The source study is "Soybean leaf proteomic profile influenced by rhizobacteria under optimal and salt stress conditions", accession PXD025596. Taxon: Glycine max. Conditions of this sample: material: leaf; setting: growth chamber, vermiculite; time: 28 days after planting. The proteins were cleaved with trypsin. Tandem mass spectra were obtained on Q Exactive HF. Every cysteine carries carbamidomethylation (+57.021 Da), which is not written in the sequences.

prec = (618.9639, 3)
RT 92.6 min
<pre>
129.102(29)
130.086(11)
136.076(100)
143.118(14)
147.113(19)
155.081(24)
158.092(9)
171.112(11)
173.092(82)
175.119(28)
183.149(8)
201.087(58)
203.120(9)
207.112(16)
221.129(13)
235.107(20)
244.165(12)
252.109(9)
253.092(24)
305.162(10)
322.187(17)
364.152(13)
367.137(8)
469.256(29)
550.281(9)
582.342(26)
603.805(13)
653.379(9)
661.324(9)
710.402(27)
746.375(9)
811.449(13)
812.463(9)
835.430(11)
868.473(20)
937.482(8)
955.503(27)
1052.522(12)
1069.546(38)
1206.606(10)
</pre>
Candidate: AEYAVDHNSGTGALFFR (0.99)
Modifications: none
Calculated monoisotopic mass: 1853.8697 Da
Error: +0.1 ppm
Peak identities: imm Y at 136.08, int(AV-CO) at 143.12, y(1)-NH3 at 158.09, int(AV) at 171.11, a(2) at 173.09, y(1) at 175.12, b(2) at 201.09, int(YA-CO) at 207.11, int(YA) at 235.11, int(HN) at 252.11, int(DH) at 253.09, y(2)-NH3 at 305.16, y(2) at 322.19, b(3) at 364.15, int(DHN) at 367.14, y(3) at 469.26, y(4) at 582.34, y(11)++ at 603.81, y(5) at 653.38, y(12)++ at 661.32, y(6) at 710.40, y(14)++ at 746.38, y(7) at 811.45, y(8) at 868.47, y(9)-H2O at 937.48, y(9) at 955.50, y(10)-NH3 at 1052.52, y(10) at 1069.55, y(11) at 1206.61